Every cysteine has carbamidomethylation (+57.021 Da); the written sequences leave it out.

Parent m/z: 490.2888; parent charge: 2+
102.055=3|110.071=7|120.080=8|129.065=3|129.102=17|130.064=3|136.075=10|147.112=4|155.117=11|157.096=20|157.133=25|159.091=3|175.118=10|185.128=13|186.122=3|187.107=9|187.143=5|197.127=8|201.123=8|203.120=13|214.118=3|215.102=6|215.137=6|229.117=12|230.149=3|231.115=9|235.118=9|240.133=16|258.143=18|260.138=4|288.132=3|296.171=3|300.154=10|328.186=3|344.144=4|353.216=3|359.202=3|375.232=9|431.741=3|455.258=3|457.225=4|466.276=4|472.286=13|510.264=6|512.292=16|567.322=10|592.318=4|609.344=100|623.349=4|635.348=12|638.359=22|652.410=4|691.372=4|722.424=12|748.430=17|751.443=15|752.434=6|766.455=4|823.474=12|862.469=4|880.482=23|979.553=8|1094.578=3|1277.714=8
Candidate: [+43.0058]-LTLPHSIR, 85%
Calculated monoisotopic mass: 978.5611 Da | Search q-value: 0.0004 | Protein match: Ribosomal L1 domain-containing protein 1 (RSL1D1, O76021) | Location: 82-89 | Observed mass: 978.563 Da | Stretches of unproven order: S6-I7
Assigned peaks: 110.071 [H immonium] | 129.102 [a1] | 157.096 [b1] | 175.118 [y1] | 230.149 [a2] | 240.133 [b2-H2O] | 258.143 [b2] | 296.171 [y5-H2O²⁺] | 353.216 [b3-H2O] | 375.232 [y3] | 512.292 [y4] | 592.318 [y5-NH3] | 609.344 [y5] | 722.424 [y6] | 823.474 [y7]

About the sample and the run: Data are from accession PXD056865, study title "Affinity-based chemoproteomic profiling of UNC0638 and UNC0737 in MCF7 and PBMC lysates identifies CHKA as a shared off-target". Species: Homo sapiens. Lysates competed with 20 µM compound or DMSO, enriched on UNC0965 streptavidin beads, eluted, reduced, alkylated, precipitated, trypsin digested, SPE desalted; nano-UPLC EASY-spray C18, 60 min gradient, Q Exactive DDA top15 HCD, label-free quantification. Conditions of this sample: strain: peripheral blood mononuclear cells; material: whole cell lysate; extract: affinity pull-down on immobilised UNC0965 (biotinylated UNC0638). Digestion was done with trypsin. Instrument | Q Exactive. Charge deconvolution was applied to those fragments whose charge was readable.